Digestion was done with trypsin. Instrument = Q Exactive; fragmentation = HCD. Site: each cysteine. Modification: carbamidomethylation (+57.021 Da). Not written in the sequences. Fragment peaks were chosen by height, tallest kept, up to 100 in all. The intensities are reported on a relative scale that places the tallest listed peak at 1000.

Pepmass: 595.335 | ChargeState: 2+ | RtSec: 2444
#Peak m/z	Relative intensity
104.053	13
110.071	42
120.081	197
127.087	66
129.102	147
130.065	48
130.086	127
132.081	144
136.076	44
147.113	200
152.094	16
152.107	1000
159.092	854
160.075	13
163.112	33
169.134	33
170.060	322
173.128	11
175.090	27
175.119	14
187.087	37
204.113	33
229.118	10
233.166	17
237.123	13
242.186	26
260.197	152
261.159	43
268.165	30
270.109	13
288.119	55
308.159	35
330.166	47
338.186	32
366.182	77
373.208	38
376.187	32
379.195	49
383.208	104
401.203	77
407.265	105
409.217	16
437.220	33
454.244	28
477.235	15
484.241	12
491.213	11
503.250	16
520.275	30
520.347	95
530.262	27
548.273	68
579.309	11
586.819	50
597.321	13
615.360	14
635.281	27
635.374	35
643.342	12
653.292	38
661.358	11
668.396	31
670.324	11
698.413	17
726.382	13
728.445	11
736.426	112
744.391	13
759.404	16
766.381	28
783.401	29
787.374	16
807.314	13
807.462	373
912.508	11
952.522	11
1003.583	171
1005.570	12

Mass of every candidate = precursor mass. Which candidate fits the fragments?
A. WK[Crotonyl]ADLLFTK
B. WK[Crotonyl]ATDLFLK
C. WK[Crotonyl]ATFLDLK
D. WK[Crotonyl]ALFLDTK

WK[Crotonyl]ATDLFLK, choice B. b and y ions matched: 6 for A, 12 for B, 8 for C and 6 for D.

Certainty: secure
Peak labels: immonium W = 159.092, y7 = 807.462, y1 = 147.113, immonium F = 120.081, y8 = 1003.583, y2 = 260.197, y1-H2O = 129.102, y1-NH3 = 130.086, y6 = 736.426, y3 = 407.265, b2 = 383.208, y4 = 520.347, internal ATDL = 401.203, b2-NH3 = 366.182, internal ATD = 288.119, p-NH3^2 = 586.819, internal TDL = 330.166, internal LF = 261.159, b5-NH3 = 653.292, y5 = 635.374, b3-NH3 = 437.220, internal DLF = 376.187, internal K[Crotonyl]A = 268.165, b6 = 783.401, b3 = 454.244, b6-NH3 = 766.381, y2-H2O = 242.186, internal LF-CO = 233.166, internal TDLF = 477.235, internal ATD-H2O = 270.109, internal K[Crotonyl]ATD = 484.241, b5 = 670.324, internal DL = 229.118